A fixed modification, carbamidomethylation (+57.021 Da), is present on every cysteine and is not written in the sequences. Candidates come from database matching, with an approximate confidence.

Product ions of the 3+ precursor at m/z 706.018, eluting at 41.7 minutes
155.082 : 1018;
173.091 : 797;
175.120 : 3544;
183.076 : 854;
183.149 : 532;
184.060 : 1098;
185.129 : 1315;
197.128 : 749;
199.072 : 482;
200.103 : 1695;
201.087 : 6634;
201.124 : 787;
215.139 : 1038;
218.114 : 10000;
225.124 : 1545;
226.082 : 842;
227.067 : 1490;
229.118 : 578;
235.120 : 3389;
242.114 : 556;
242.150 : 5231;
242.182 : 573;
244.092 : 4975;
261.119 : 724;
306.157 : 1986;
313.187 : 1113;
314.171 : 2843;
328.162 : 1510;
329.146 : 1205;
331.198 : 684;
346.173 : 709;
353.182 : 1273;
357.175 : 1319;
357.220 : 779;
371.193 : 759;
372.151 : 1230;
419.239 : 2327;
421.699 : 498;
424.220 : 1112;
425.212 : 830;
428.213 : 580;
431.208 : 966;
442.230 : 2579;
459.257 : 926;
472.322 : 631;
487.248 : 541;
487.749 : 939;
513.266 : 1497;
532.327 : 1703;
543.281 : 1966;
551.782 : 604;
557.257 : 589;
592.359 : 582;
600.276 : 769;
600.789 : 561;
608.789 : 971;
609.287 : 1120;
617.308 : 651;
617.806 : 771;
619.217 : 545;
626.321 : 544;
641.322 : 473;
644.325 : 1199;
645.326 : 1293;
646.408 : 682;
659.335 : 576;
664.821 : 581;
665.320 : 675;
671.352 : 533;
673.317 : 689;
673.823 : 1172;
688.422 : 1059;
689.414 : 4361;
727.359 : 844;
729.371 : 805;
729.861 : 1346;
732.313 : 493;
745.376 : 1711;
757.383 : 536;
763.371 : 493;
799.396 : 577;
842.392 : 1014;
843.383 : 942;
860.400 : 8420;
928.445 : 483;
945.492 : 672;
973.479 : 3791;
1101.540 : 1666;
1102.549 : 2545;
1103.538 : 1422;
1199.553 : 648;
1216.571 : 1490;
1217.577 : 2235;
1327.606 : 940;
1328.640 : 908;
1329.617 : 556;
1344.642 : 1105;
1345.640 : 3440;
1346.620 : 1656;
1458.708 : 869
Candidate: KLDGETTDLQDQIAELQAQ [confident]
Modifications: none | Theoretical neutral mass: 2115.0332 Da | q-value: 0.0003 | Taxon: Homo sapiens | Observed mass: 2115.032 Da
Annotation: 218.114 -> y2 | 346.173 -> y3 | 459.257 -> y4 | 659.335 -> y6 | 242.182 -> b2 | 357.220 -> b3 | 543.281 -> b5 | 644.325 -> b6 | 745.376 -> b7 | 860.400 -> b8 | 973.479 -> b9 | 487.248 -> b9^2 | 1101.540 -> b10 | 1216.571 -> b11 | 608.789 -> b11^2 | 1344.642 -> b12 | 729.371 -> b13^2 | 200.103 -> y2-H2O | 201.087 -> y2-NH3 | 328.162 -> y3-H2O | 329.146 -> y3-NH3 | 442.230 -> y4-NH3 | 641.322 -> y6-H2O | 626.321 -> b6-H2O | 727.359 -> b7-H2O | 842.392 -> b8-H2O | 843.383 -> b8-NH3 | 421.699 -> b8-H2O^2 | 1199.553 -> b11-NH3 | 600.276 -> b11-NH3^2 | 1327.606 -> b12-NH3 | 945.492 -> a9 | 313.187 -> internal QIA | 314.171 -> internal IAE | 353.182 -> internal ELQ-H2O | 357.175 -> internal DLQ | 371.193 -> internal ELQ | 372.151 -> internal QDQ | 428.213 -> internal DQIA | 609.287 -> b11^2+i | 1217.577 -> b11+i

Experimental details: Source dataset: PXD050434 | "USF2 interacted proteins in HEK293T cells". Taxonomy: Homo sapiens. Recorded for this sample: strain: HEK293T; material: cells; genotype: overexpression of GFP-USF2; treatment: GFP-Trap pull-down (bait GFP-USF2); extract: GFP-Trap eluate. Protein cleavage by trypsin. The peptide ions were fragmented by HCD; the mass spectrometer was Orbitrap Exploris 240.